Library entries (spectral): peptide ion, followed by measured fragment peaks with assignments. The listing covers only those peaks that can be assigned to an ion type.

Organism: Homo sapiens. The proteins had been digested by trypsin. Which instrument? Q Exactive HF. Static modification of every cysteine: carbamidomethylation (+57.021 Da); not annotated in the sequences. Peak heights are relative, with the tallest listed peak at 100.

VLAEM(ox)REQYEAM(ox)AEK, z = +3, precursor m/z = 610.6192
129.102	94	y1-H2O
130.087	20	y1-NH3
136.076	21	imm Y
147.113	41	y1
185.165	100	a2
213.160	30	b2
258.144	9	y2-H2O
276.156	8	y2
347.194	14	y3
501.268	6	y5-CH4SO
565.267	10	y5
677.312	14	y11-CH4SO 2+
709.311	8	y11 2+
741.833	18	y12-CH4SO 2+
773.831	10	y12 2+
777.350	90	y13-CH4SO 2+
809.345	43	y13 2+
833.892	28	y14-CH4SO 2+
865.892	12	y14 2+
Confidence in the match: 95%

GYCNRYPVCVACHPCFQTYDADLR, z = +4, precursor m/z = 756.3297
110.071	32	imm H
120.081	19	imm F
133.043	33	imm C(cam)
136.076	100	imm Y
175.119	17	y1
193.098	73	a2
221.093	9	b2
232.112	9	internal VC-CO
258.091	8	internal PC
260.109	6	internal VC
288.204	82	y2
369.133	5	internal ACH
456.195	13	b7 2+
474.268	17	y4
589.297	21	y5
651.267	13	b5
693.312	8	y11 2+
752.360	17	y6
786.335	5	a6
814.330	16	b6
853.407	22	y7
877.379	9	y14 2+
926.914	8	y15 2+
934.735	11	y22 3+
981.464	6	y8
982.461	12	a8
998.417	6	y16-NH3 2+
1006.927	19	y16 2+
1010.453	12	b8
1128.523	9	y9
1288.566	6	y10
1385.621	45	y11
Confidence in the match: 99%